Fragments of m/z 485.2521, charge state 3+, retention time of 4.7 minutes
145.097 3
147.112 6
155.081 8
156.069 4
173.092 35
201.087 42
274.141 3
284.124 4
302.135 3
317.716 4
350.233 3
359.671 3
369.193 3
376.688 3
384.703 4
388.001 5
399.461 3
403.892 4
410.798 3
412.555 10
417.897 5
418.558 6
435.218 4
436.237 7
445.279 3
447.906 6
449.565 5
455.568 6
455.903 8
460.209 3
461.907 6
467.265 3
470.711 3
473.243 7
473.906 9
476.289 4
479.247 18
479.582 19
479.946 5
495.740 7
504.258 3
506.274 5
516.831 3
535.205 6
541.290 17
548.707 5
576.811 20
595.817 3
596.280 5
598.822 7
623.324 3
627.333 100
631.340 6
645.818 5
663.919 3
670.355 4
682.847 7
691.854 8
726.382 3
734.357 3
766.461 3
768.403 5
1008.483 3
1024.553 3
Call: AETAAK(gg)HGEAQVK
How sure: confident
Modifications: a diglycine remnant of ubiquitin on K6; Elemental formula: C60H100N20O22; Calculated mass: 1452.7321 Da; Bonds covered: 8 of 12; Observed mass: 1452.734 Da; Order taken from the database: A5-K6, G8-E9, A10-V12
Labelled peaks:
147.112,y1
173.092,a2
201.087,b2
274.141,a3
284.124,b3-H2O
302.135,b3
384.703,y7++
418.558,y11+++
445.279,y4
479.247,precursor-H2O+++
479.582,precursor-H2O+++ iso1
541.290,y9++
576.811,y10++
627.333,y11++
631.340,y6
682.847,y12-H2O++
691.854,y12++
768.403,y7

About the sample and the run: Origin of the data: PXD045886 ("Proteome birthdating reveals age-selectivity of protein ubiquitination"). Source organism: Homo sapiens. The sample: treatment: vehicle (DMSO). The proteins had been digested by trypsin. Instrument: Orbitrap Fusion Lumos, HCD.